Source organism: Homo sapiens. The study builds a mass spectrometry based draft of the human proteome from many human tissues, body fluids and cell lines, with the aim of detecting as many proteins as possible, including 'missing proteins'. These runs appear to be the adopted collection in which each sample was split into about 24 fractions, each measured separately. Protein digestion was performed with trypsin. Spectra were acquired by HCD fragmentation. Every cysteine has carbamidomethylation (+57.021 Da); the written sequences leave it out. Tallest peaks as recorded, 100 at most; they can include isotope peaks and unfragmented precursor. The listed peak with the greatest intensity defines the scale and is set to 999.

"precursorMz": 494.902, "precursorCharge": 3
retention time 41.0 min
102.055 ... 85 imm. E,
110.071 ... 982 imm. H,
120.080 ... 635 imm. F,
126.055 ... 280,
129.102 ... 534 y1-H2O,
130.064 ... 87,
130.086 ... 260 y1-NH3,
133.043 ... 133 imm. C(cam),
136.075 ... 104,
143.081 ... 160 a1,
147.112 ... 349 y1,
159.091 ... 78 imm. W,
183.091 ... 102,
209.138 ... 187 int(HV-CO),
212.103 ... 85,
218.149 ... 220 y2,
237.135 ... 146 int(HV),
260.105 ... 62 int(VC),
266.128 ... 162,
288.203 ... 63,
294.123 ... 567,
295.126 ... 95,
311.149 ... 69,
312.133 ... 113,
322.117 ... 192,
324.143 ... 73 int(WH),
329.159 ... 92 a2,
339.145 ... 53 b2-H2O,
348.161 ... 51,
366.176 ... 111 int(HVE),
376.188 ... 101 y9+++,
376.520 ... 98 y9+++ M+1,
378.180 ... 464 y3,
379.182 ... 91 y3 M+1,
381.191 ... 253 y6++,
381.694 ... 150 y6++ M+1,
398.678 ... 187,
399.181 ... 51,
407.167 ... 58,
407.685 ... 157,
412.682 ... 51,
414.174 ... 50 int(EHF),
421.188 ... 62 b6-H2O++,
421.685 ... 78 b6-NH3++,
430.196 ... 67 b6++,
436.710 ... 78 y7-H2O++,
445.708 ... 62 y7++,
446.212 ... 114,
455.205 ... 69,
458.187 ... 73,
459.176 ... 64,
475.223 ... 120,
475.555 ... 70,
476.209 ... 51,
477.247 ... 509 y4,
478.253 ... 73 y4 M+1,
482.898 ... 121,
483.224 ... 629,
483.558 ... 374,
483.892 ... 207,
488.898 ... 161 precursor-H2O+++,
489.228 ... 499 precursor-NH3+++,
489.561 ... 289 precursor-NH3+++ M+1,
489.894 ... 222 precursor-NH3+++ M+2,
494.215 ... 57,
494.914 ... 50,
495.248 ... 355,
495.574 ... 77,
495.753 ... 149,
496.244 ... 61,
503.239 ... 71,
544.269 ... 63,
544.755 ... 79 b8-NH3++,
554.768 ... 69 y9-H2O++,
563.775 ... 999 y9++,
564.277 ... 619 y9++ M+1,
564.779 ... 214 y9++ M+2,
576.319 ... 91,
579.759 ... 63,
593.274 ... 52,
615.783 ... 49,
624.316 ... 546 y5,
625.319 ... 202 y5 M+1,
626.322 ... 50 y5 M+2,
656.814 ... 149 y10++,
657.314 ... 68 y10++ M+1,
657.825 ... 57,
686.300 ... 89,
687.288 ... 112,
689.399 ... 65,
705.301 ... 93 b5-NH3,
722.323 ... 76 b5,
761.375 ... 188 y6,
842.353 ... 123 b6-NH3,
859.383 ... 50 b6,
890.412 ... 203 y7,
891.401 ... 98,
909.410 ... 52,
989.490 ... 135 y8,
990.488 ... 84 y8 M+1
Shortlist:
* [+42.0106]-QWHVEHFVCAK | near certain
Modifications: acetylation on the N-terminus | Matched intensity: 66% | Bonds covered: 10 of 10 | Observed mass: 1481.684 Da | Stretches of unproven order: none